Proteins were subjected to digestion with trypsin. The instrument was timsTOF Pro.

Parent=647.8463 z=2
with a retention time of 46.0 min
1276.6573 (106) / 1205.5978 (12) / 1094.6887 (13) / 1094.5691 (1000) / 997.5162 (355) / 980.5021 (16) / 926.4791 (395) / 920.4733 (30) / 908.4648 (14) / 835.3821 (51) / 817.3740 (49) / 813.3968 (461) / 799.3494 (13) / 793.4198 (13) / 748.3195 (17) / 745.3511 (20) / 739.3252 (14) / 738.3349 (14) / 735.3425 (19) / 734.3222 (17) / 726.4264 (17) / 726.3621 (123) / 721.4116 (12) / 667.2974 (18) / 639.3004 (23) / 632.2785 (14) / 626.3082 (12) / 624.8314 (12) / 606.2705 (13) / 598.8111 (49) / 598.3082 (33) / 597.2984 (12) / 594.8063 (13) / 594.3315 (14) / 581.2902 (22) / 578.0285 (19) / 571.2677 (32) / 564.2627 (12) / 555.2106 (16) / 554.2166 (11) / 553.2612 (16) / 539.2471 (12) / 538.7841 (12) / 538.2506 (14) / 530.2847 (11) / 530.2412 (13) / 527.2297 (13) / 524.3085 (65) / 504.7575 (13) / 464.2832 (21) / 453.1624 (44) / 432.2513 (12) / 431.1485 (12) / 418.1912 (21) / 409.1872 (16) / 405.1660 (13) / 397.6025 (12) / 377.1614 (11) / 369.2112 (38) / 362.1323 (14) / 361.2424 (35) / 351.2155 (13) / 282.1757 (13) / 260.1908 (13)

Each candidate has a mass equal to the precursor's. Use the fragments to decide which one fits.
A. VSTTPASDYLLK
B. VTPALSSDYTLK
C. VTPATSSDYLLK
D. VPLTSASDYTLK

B. Matched b and y ions stand at 1 for A, 9 for B, 5 for C and 4 for D.

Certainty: almost certain, 99%
Fragment annotation: 361.2424 = y3+ | 369.2112 = b4+ | 453.1624 = int SSDY | 464.2832 = b5-H2O+ | 524.3085 = y4+ | 538.7841 = y10-H2O++ | 571.2677 = int PALSSD | 598.3082 = y11++ | 598.8111 = y11++ M+1 | 726.3621 = y6+ | 813.3968 = y7+ | 908.4648 = y8-H2O+ | 926.4791 = y8+ | 997.5162 = y9+ | 1094.5691 = y10+